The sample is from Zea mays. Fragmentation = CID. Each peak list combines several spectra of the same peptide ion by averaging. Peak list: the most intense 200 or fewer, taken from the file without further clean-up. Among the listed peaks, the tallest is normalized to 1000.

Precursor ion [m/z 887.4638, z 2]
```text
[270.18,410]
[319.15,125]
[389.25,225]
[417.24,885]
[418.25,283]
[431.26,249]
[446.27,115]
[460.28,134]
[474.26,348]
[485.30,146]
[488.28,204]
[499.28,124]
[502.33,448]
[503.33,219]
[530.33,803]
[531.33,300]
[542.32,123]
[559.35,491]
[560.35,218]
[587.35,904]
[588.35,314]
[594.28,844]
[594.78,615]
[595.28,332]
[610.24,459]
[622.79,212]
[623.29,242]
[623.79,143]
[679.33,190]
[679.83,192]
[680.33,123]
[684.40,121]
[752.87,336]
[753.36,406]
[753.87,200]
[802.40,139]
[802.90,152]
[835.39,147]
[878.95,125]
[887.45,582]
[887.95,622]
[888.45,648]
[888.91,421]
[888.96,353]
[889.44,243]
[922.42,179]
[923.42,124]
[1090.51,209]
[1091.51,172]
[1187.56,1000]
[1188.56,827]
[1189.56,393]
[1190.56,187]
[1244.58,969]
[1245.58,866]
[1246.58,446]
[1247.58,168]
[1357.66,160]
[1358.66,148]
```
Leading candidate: GIVFLGPPASSMNALGDK
Confidence: near certain
Runners-up: none
Formula: C79H128N20O24S; Theoretical neutral mass: 1772.9131 Da; Explained intensity: 87%; Backbone bonds with an ion: 9 of 17; Order taken from the database: G1-I2, P8-A9, S11-L15, G16-K18
Ions assigned:
ion	m/z
y3	319.15
y8	835.39
y9	922.42
y11	1090.51
y12	1187.56
y12 2+	594.28
y13	1244.58
y13 2+	622.79
y14	1357.66
y14 2+	679.33
y15 2+	752.87
y16 2+	802.40
b3	270.18
b4	417.24
b5	530.33
b6	587.35
b7	684.40
a4	389.25
a5	502.33
a6	559.35
precursor 2+	887.45
b4 isotope	418.25
a5 isotope	503.33
b5 isotope	531.33
a6 isotope	560.35
b6 isotope	588.35
y12 2+ isotope	594.78
y12 2+ 2nd isotope	595.28
y13 2+ isotope	623.29
y13 2+ 2nd isotope	623.79
y14 2+ isotope	679.83
y14 2+ 2nd isotope	680.33
y15 2+ isotope	753.36
y15 2+ 2nd isotope	753.87
y16 2+ isotope	802.90
precursor 2+ isotope	887.95
precursor 2+ 2nd isotope	888.45
precursor 2+ 3rd isotope	888.96
y9 isotope	923.42
y11 isotope	1091.51
y12 isotope	1188.56
y12 2nd isotope	1189.56
y12 3rd isotope	1190.56
y13 isotope	1245.58
y13 2nd isotope	1246.58
y13 3rd isotope	1247.58
y14 isotope	1358.66